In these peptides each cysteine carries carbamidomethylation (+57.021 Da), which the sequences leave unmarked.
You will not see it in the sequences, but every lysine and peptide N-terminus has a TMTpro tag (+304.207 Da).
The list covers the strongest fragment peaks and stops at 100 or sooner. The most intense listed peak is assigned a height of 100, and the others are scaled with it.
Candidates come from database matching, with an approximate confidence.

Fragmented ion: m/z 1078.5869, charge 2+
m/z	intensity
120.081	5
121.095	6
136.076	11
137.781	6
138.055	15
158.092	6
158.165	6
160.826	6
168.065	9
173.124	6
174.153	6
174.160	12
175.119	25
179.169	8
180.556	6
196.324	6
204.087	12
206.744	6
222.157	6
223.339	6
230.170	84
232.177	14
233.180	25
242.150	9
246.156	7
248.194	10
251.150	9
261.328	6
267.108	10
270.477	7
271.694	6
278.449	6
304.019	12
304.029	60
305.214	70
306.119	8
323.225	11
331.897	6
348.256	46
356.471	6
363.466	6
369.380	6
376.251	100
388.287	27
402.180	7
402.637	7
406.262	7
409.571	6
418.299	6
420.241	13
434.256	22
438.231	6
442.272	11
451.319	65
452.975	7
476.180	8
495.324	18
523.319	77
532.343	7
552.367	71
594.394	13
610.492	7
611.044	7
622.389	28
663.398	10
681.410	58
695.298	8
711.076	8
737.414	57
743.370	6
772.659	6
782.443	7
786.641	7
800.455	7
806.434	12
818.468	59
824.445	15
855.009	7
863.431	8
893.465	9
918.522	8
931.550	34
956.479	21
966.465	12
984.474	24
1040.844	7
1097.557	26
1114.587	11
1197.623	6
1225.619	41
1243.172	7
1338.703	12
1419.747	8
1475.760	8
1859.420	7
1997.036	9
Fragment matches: 451.319 is y1 +K, 552.367 is y2 +T, 681.410 is y3 +E, 818.468 is y4 +H, 931.550 is y5 +L, 1419.747 is y9, 376.251 is b1 +A, 523.319 is b2 +F, 622.389 is b3 +V, 737.414 is b4 +D, 824.445 is b5 +S, 984.474 is b6 +C, 1097.557 is b7 +L, 1225.619 is b8 +Q, 1338.703 is b9 +L, 1475.760 is b10 +H, 663.398 is y3-H2O, 800.455 is y4-H2O, 806.434 is b5-H2O, 966.465 is b6-H2O, 348.256 is a1, 495.324 is a2, 594.394 is a3, 956.479 is a6, 1197.623 is a8, 242.150 is internal LQ, 251.150 is internal LH, 267.108 is internal HE, 402.180 is internal CLQ, 476.180 is internal DSCL, 120.081 is imm. F, 305.214 is whole tag
Peptide call: AFVDSCLQLHETK (99%)
Chemical formula: C83[13C]14H156N20[15N]4O28S
Source protein: Long-chain specific acyl-CoA dehydrogenase, mitochondrial (Acadl, P15650)
Position in protein: 346-358
Organism: Rattus norvegicus
Observed mass: 2155.159 Da
Order taken from the database: none

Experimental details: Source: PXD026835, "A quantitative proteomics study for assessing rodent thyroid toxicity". Organism: Rattus norvegicus. The sample: strain: Wistar (RjHan:WI), male; material: liver; fraction: 2. For digestion, trypsin was used. MS instrument: Q Exactive HF | fragmentation: HCD.